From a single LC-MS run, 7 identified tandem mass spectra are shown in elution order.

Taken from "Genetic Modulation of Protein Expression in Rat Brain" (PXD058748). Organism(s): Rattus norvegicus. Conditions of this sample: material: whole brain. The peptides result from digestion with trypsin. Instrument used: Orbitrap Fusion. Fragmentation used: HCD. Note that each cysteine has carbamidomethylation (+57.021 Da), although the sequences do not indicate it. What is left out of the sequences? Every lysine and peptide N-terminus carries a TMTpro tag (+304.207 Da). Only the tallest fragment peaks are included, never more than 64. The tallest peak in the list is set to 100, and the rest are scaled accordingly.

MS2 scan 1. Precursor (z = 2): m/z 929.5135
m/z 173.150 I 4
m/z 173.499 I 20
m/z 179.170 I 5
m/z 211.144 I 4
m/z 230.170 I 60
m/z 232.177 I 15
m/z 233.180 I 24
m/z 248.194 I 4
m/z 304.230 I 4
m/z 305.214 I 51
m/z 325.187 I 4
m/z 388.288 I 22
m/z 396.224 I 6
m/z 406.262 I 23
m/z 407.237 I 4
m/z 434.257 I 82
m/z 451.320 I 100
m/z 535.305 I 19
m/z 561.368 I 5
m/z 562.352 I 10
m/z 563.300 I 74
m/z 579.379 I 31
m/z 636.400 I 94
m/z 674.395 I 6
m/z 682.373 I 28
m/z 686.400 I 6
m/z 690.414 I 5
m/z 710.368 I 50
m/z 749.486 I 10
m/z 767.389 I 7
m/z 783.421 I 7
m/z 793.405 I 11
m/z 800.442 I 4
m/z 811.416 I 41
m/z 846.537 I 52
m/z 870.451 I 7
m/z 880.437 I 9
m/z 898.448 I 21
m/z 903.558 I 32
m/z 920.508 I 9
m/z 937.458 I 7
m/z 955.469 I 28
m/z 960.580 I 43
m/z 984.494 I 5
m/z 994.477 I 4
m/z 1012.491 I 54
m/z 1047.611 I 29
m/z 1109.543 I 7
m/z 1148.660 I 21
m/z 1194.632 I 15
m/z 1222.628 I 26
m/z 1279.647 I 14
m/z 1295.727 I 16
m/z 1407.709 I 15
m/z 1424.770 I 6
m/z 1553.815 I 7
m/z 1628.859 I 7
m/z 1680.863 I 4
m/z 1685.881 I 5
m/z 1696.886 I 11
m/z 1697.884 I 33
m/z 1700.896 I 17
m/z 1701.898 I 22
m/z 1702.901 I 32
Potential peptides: {"EEFTSGGPLGQK": "99%"}
Assignments: [(451.320, "y_1"), (579.379, "y_2"), (636.400, "y_3"), (749.486, "y_4"), (846.537, "y_5"), (903.558, "y_6"), (960.580, "y_7"), (1047.611, "y_8"), (1148.660, "y_9"), (1295.727, "y_10"), (1424.770, "y_11"), (434.257, "b_1"), (563.300, "b_2"), (710.368, "b_3"), (811.416, "b_4"), (898.448, "b_5"), (955.469, "b_6"), (1012.491, "b_7"), (1109.543, "b_8"), (1222.628, "b_9"), (1279.647, "b_10"), (1407.709, "b_11"), (561.368, "y_2-H2O"), (562.352, "y_2-NH3"), (793.405, "b_4-H2O"), (880.437, "b_5-H2O"), (937.458, "b_6-H2O"), (994.477, "b_7-H2O"), (406.262, "a_1"), (535.305, "a_2"), (682.373, "a_3"), (783.421, "a_4"), (870.451, "a_5"), (984.494, "a_7"), (1194.632, "a_9"), (920.508, "parent-H2O^2"), (211.144, "PL internal"), (325.187, "GGPL internal"), (396.224, "PLGQ internal"), (305.214, "cleaved tag")]

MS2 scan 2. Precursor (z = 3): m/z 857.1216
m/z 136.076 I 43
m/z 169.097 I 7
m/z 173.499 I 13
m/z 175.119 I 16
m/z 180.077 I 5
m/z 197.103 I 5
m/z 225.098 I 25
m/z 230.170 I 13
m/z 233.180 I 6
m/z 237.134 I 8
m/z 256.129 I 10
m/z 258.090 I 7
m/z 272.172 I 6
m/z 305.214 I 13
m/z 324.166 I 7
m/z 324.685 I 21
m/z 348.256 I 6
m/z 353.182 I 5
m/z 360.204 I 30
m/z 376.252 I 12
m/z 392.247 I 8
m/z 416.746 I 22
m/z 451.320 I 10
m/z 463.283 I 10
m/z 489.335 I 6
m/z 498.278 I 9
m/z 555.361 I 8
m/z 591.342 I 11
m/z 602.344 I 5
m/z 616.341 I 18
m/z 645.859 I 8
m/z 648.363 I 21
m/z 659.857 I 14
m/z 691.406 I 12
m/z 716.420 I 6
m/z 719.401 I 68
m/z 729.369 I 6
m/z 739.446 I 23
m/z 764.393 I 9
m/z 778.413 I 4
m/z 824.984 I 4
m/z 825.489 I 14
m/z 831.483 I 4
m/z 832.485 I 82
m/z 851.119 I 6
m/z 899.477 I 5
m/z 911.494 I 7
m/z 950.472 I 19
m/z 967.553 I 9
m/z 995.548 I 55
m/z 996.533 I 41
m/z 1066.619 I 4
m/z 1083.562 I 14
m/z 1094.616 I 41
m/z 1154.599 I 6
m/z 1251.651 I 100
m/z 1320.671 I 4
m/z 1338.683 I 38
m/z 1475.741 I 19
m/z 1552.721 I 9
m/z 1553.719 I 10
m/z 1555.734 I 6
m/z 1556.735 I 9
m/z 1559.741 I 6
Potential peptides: {"SAQGALYVHSPASPCPSPALVR": "99%"}
Assignments: [(175.119, "y_1"), (555.361, "y_5"), (739.446, "y_7"), (899.477, "y_8"), (996.533, "y_9"), (1083.562, "y_10"), (1154.599, "y_11"), (1251.651, "y_12"), (1338.683, "y_13"), (1475.741, "y_14"), (392.247, "b_1"), (463.283, "b_2"), (591.342, "b_3"), (648.363, "b_4"), (719.401, "b_5"), (832.485, "b_6"), (995.548, "b_7"), (1094.616, "b_8"), (616.341, "b_9^2"), (659.857, "b_10^2"), (1320.671, "y_13-H2O"), (729.369, "y_14-H2O^2"), (778.413, "b_13-H2O^2"), (691.406, "a_5"), (967.553, "a_7"), (1066.619, "a_8"), (851.119, "parent-H2O^3"), (169.097, "PA internal"), (197.103, "HS-CO internal"), (225.098, "HS internal"), (237.134, "VH internal"), (256.129, "SPA internal"), (258.090, "PC internal"), (324.166, "VHS internal"), (353.182, "PASP internal"), (136.076, "immonium Y"), (305.214, "cleaved tag")]

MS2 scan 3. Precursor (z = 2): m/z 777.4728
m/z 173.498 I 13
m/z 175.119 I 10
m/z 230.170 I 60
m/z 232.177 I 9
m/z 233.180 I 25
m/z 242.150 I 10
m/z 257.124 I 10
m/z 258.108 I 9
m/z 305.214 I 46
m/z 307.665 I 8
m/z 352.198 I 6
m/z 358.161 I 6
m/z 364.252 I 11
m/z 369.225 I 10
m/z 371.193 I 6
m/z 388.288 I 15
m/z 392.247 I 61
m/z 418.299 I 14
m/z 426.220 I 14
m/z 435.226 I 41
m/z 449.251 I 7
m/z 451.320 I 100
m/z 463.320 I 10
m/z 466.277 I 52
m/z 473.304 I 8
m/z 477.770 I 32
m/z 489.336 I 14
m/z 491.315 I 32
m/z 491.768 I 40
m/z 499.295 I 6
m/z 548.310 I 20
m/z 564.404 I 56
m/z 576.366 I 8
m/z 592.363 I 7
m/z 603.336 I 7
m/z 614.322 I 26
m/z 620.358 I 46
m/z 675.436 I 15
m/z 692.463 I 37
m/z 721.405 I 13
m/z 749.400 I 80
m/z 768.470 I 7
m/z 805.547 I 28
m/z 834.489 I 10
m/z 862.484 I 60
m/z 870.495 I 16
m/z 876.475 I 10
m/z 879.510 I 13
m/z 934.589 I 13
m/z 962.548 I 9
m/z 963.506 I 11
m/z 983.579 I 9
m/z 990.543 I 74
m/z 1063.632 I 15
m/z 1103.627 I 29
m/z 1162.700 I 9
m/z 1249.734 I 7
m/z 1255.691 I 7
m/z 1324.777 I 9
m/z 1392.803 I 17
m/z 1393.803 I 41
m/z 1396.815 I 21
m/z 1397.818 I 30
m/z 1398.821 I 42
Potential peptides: {"SVEELQLK": "99%"}
Assignments: [(451.320, "y_1"), (564.404, "y_2"), (692.463, "y_3"), (805.547, "y_4"), (934.589, "y_5"), (1063.632, "y_6"), (1162.700, "y_7"), (392.247, "b_1"), (491.315, "b_2"), (620.358, "b_3"), (749.400, "b_4"), (862.484, "b_5"), (990.543, "b_6"), (1103.627, "b_7"), (675.436, "y_3-NH3"), (473.304, "b_2-H2O"), (364.252, "a_1"), (463.320, "a_2"), (592.363, "a_3"), (721.405, "a_4"), (834.489, "a_5"), (962.548, "a_6"), (768.470, "parent-H2O^2"), (242.150, "LQ internal"), (358.161, "VEE internal"), (371.193, "ELQ internal"), (305.214, "cleaved tag")]
Probable second peptide in the scan: LASQGDSIGSQLGPIHPPPR, 3+, precursor 777.76. Ions: y_1 175.119, y_3 369.225, y_4 466.277, b_2 489.336, b_3 576.366, y_5 603.336, y_8 870.495, b_6 876.475, b_7 963.506, y_9 983.579, y_12 1255.691

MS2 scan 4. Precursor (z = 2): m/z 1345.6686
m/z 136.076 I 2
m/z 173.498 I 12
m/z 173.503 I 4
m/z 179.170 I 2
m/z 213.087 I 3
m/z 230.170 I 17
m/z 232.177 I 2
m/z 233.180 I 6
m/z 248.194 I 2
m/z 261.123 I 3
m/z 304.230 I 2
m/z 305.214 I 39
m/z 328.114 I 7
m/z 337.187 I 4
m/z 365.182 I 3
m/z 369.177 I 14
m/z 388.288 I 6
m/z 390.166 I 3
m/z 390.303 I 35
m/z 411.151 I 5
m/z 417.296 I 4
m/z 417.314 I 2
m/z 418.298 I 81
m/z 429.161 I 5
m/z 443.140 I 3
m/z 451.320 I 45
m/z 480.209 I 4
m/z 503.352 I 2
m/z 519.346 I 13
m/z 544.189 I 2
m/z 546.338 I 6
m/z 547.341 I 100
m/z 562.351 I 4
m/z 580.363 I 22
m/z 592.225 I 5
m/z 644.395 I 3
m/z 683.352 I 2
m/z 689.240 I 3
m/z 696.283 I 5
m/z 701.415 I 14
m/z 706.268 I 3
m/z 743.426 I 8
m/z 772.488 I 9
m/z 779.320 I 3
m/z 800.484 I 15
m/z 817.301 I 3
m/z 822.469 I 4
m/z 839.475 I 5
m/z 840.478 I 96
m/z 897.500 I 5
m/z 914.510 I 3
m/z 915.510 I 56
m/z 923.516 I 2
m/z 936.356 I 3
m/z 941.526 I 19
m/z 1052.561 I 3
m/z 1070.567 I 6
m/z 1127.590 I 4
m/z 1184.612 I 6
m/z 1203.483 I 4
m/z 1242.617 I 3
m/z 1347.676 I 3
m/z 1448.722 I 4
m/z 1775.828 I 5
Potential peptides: {"IEPGVDPDDTYNETPYEK": "99%"}
Assignments: [(451.320, "y_1"), (580.363, "y_2"), (743.426, "y_3"), (840.478, "y_4"), (941.526, "y_5"), (1070.567, "y_6"), (1184.612, "y_7"), (1347.676, "y_8"), (1448.722, "y_9"), (1775.828, "y_12"), (418.298, "b_1"), (547.341, "b_2"), (644.395, "b_3"), (701.415, "b_4"), (800.484, "b_5"), (915.510, "b_6"), (1127.590, "b_8"), (1242.617, "b_9"), (562.351, "y_2-H2O"), (822.469, "y_4-H2O"), (923.516, "y_5-H2O"), (1052.561, "y_6-H2O"), (897.500, "b_6-H2O"), (390.303, "a_1"), (519.346, "a_2"), (772.488, "a_5"), (213.087, "DP internal"), (261.123, "PY internal"), (328.114, "DPD internal"), (369.177, "PGVD internal"), (390.166, "PYE internal"), (429.161, "PDDT internal"), (443.140, "DPDD internal"), (592.225, "PDDTY internal"), (706.268, "PDDTYN internal"), (136.076, "immonium Y"), (305.214, "cleaved tag")]

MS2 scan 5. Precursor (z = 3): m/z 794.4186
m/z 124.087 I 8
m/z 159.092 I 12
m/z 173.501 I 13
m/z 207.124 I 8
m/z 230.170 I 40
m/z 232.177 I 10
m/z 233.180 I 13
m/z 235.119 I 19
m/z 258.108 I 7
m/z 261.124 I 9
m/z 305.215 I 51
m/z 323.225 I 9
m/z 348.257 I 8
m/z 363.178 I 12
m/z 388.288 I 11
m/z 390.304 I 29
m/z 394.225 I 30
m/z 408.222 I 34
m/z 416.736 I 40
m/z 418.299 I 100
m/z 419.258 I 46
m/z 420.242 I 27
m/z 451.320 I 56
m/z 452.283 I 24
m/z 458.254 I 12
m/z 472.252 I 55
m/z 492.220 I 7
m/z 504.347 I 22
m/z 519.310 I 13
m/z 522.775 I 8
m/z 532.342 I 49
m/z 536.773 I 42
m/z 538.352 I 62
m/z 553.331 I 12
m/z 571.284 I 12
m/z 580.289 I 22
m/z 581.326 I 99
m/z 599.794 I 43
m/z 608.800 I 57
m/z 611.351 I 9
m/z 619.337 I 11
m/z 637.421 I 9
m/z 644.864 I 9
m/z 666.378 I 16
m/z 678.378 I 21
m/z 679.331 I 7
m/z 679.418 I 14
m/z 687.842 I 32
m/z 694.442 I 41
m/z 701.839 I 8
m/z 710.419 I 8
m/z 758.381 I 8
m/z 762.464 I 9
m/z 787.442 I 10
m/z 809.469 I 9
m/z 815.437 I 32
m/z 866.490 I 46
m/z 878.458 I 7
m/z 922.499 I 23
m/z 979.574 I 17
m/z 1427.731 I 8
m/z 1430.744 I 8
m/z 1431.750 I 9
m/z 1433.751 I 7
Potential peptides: {"FEPHQESGWLGDGVSK": "99%"}
Assignments: [(451.320, "y_1"), (538.352, "y_2"), (637.421, "y_3"), (694.442, "y_4"), (809.469, "y_5"), (866.490, "y_6"), (979.574, "y_7"), (452.283, "b_1"), (581.326, "b_2"), (678.378, "b_3"), (815.437, "b_4"), (408.222, "b_4^2"), (472.252, "b_5^2"), (536.773, "b_6^2"), (580.289, "b_7^2"), (608.800, "b_8^2"), (701.839, "b_9^2"), (758.381, "b_10^2"), (571.284, "b_7-H2O^2"), (599.794, "b_8-H2O^2"), (553.331, "a_2"), (787.442, "a_4"), (207.124, "PH-CO internal"), (235.119, "PH internal"), (258.108, "QE internal"), (363.178, "PHQ internal"), (492.220, "EPHQ internal"), (159.092, "immonium W"), (305.215, "cleaved tag")]

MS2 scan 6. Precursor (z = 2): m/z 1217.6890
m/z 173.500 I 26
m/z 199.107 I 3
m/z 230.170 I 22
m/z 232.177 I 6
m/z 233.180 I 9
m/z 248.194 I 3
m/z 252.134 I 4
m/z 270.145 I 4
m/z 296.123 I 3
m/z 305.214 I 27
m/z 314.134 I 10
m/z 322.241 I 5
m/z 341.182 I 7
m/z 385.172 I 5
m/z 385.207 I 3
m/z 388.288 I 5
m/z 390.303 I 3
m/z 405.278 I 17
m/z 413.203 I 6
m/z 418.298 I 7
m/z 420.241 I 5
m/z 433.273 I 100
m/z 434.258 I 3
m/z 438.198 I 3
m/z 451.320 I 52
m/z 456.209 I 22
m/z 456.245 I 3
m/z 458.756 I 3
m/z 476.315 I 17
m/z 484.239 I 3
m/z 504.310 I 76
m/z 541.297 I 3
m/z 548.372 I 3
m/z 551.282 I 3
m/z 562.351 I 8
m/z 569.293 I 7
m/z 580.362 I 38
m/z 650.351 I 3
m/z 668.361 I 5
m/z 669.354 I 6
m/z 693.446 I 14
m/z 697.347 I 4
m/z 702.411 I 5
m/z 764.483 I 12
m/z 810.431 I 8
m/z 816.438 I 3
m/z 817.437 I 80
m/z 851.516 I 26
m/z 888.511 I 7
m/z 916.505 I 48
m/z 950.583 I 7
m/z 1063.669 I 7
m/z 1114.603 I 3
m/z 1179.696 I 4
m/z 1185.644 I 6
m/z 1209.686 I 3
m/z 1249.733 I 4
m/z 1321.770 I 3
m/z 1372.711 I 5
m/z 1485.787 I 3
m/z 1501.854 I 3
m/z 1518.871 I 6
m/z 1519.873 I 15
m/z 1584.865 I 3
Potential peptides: {"QAPTDVPTAADLVSAIEK": "99%"}
Assignments: [(451.320, "y_1"), (580.362, "y_2"), (693.446, "y_3"), (764.483, "y_4"), (851.516, "y_5"), (950.583, "y_6"), (1063.669, "y_7"), (1249.733, "y_9"), (1518.871, "y_12"), (433.273, "b_1"), (504.310, "b_2"), (702.411, "b_4"), (817.437, "b_5"), (916.505, "b_6"), (1114.603, "b_8"), (1185.644, "b_9"), (562.351, "y_2-H2O"), (1501.854, "y_12-NH3"), (405.278, "a_1"), (476.315, "a_2"), (888.511, "a_6"), (199.107, "PT internal"), (252.134, "APT-H2O internal"), (270.145, "APT internal"), (296.123, "PTD-H2O internal"), (314.134, "PTD internal"), (341.182, "PTAA internal"), (385.172, "APTD internal"), (413.203, "PTDV internal"), (456.209, "PTAAD internal"), (569.293, "PTAADL internal"), (305.214, "cleaved tag")]

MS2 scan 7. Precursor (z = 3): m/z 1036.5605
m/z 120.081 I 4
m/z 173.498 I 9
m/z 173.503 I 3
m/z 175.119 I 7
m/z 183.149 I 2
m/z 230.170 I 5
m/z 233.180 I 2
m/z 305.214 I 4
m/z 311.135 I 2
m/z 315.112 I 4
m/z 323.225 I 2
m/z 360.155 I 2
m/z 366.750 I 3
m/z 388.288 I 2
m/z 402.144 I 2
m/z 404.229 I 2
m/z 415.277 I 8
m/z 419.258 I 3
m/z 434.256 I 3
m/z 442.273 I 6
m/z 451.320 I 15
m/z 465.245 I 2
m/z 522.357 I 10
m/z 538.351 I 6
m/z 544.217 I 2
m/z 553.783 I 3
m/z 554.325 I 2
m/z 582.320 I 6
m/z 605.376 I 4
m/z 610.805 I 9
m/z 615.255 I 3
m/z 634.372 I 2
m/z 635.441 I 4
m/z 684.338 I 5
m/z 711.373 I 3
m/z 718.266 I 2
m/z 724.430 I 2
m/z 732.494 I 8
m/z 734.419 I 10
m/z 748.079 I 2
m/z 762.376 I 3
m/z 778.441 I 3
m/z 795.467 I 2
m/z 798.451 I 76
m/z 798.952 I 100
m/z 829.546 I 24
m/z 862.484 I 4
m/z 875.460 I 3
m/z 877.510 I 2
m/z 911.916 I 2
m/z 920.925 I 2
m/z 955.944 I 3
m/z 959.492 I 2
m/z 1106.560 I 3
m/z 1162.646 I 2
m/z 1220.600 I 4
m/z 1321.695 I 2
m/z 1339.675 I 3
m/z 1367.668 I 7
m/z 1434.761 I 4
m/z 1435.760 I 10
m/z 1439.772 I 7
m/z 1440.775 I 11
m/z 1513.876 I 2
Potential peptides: {"HGPDTFFNFPGCSAAAIALPPIAK": "99%"}
Assignments: [(451.320, "y_1"), (522.357, "y_2"), (635.441, "y_3"), (732.494, "y_4"), (366.750, "y_4^2"), (829.546, "y_5"), (415.277, "y_5^2"), (442.273, "b_1"), (711.373, "b_4"), (959.492, "b_6"), (1106.560, "b_7"), (553.783, "b_7^2"), (1220.600, "b_8"), (610.805, "b_8^2"), (1367.668, "b_9"), (684.338, "b_9^2"), (955.944, "b_15^2"), (862.484, "y_15-NH3^2"), (911.916, "b_14-NH3^2"), (1339.675, "a_9"), (315.112, "PGC internal"), (402.144, "PGCS internal"), (544.217, "PGCSAA internal"), (120.081, "immonium F"), (305.214, "cleaved tag")]